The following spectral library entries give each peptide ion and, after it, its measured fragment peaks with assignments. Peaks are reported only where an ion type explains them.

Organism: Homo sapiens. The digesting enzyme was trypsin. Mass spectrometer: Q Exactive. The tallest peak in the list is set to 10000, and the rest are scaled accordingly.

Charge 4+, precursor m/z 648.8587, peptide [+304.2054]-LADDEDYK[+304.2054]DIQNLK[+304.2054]
101.071 ... 764 <immonium Q>
102.055 ... 1265 <immonium E>
136.076 ... 5176 <immonium Y>
305.210 ... 3866 <tag ion>
418.294 ... 3656 <b1>
451.315 ... 10000 <y1>
489.332 ... 1370 <b2>
564.400 ... 1038 <y2>
604.360 ... 1235 <b3>
678.447 ... 1006 <y3>
711.395 ... 837 <internal DYK[+304.2054]>
719.386 ... 1432 <b4>
789.479 ... 884 <y4-NH3>
837.424 ... 1860 <b9²⁺>
963.452 ... 1437 <b6>
Probability: 0.99

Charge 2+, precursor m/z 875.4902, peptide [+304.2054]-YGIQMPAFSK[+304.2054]
136.076 ... 2161 <immonium Y>
305.210 ... 5645 <tag ion>
316.166 ... 1065 <internal PAF>
440.277 ... 3758 <a1>
451.316 ... 7228 <y1>
468.273 ... 7575 <b1>
525.294 ... 10000 <b2>
538.347 ... 2845 <y2>
610.383 ... 4154 <a3>
638.379 ... 5522 <b3>
685.416 ... 1401 <y3>
738.449 ... 1341 <y4-H2O>
766.439 ... 8907 <b4>
853.505 ... 6327 <y5>
897.478 ... 4341 <b5>
984.546 ... 1129 <y6>
1065.567 ... 783 <b7>
1282.712 ... 1085 <y9>
Probability: 0.99

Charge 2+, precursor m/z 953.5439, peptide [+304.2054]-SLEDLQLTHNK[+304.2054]
110.072 ... 4124 <immonium H>
239.114 ... 805 <internal TH>
252.109 ... 1156 <internal HN>
305.209 ... 2519 <tag ion>
392.242 ... 5576 <b1>
451.315 ... 5052 <y1>
477.331 ... 1313 <a2>
487.316 ... 1208 <b2-H2O>
505.327 ... 2442 <b2>
565.359 ... 4735 <y2>
634.367 ... 3472 <b3>
702.416 ... 4068 <y3>
731.382 ... 776 <b4-H2O>
749.395 ... 10000 <b4>
803.464 ... 2746 <y4>
862.478 ... 3517 <b5>
916.553 ... 1763 <y5>
944.540 ... 796 <p-H2O²⁺>
945.033 ... 1597 <p-NH3²⁺>
962.541 ... 937 <a6>
990.537 ... 5590 <b6>
1027.574 ... 797 <y6-NH3>
1103.631 ... 2106 <b7>
1157.694 ... 1645 <y7>
1186.661 ... 1637 <b8-H2O>
1204.677 ... 1329 <b8>
1272.723 ... 797 <y8>
1455.769 ... 696 <b10>
Probability: 0.99

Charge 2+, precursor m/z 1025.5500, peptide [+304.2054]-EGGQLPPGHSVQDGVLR
110.072 ... 3604 <immonium H>
112.087 ... 638 <immonium R-NH3>
175.119 ... 4549 <y1>
305.209 ... 3865 <tag ion>
406.256 ... 554 <a1>
434.253 ... 4270 <b1>
444.294 ... 8230 <y4>
491.273 ... 2097 <b2>
548.297 ... 2040 <b3>
631.335 ... 1454 <y12²⁺>
648.356 ... 2760 <a4>
676.354 ... 10000 <b4>
761.444 ... 1938 <a5>
789.438 ... 4351 <b5>
873.479 ... 724 <y8>
1010.530 ... 536 <y9>
1067.555 ... 1610 <y10>
1164.609 ... 1842 <y11>
1244.636 ... 578 <y12-NH3>
1261.661 ... 6880 <y12>
1374.747 ... 771 <y13>
Probability: 0.99